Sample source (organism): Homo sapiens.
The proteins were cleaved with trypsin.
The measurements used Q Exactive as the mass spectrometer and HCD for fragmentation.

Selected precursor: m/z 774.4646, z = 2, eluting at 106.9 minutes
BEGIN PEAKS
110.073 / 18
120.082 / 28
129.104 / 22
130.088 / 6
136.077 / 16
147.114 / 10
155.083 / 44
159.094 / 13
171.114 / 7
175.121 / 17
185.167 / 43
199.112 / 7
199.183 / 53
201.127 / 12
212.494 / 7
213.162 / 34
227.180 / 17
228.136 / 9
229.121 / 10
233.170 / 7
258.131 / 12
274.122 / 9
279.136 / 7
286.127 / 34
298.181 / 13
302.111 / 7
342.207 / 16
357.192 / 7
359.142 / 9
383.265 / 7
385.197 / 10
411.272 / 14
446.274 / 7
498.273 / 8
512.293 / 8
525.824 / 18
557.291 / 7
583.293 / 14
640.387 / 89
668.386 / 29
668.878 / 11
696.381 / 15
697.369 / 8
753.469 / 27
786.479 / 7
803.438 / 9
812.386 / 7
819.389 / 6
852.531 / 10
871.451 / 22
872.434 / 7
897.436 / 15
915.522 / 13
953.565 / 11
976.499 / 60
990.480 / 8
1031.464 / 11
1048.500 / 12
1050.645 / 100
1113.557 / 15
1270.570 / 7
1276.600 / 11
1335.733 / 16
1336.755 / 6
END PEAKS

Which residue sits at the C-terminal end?
R (arginine).

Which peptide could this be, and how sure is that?
VIPGMPTVIPPGLTR [very strong, 99%]

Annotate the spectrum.
175.121 -> y1; 185.167 -> a2; 213.162 -> b2; 286.127 -> int PGM; 298.181 -> int PTV; 446.274 -> y4; 498.273 -> b5; 525.824 -> y10(2+); 583.293 -> int PGMPTV; 640.387 -> y6; 668.386 -> y13(2+); 696.381 -> b7; 753.469 -> y7; 852.531 -> y8; 953.565 -> y9; 1050.645 -> y10; 1335.733 -> y13

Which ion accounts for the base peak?
m/z 1050.645 is y10: the last 10 residues (PTVIPPGLTR), charge 1+.

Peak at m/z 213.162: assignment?
You are looking at b2 at m/z 213.162, which corresponds to the first 2 residues (VI), charge 1+.